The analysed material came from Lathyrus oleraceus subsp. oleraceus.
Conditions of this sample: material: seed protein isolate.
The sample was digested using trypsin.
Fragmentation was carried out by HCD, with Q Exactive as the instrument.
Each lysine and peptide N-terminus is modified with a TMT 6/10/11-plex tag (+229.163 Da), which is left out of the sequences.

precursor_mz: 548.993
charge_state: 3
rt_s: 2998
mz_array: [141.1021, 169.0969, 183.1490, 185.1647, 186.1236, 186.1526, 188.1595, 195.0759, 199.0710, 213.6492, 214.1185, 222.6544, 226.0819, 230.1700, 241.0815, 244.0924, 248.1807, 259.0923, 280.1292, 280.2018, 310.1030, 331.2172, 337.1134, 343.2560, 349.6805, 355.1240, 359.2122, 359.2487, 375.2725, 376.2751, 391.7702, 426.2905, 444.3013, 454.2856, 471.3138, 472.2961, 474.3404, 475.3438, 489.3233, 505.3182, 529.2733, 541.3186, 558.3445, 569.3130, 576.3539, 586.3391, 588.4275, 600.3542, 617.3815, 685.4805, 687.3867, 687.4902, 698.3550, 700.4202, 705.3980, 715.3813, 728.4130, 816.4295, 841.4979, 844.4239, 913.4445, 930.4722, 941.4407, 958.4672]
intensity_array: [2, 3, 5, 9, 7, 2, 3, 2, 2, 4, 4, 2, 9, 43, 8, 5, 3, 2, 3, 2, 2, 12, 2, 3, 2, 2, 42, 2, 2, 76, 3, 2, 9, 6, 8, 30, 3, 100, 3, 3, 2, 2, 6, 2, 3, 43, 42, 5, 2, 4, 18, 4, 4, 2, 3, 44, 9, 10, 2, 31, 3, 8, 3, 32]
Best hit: EINEENVIVK
Estimated confidence: firm, 99%
Alternative assignments: nothing close
Mods: only the fixed ones | Formula: C67[13C]8H127N15[15N]2O23 | Calculated mass: 1643.9500 Da | Intensity explained: 84% | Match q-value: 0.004 | Neutral mass: 1643.957 Da | Specificity: one end was not made by the enzyme | Order not fixed by the main ion series: none
Ion assignments: 475.3438 y2 | 376.2751 y1 | 715.3813 b4 | 230.1700 intact tag | 586.3391 b3 | 588.4275 y3 | 359.2122 b1 | 958.4672 b6 | 844.4239 b5 | 472.2961 b2 | 687.3867 a4 | 331.2172 a1 | 816.4295 a5 | 226.0819 int(NE-H2O) | 444.3013 a2 | 241.0815 int(EE-H2O) | 930.4722 a6 | 186.1236 int(NV-CO) | 558.3445 a3 | 454.2856 b2-H2O | 244.0924 int(NE) | 687.4902 y4 | 214.1185 int(NV) | 698.3550 b4-NH3 | 941.4407 b6-NH3 | 259.0923 int(EE) | 359.2487 y1-NH3 | 569.3130 b3-NH3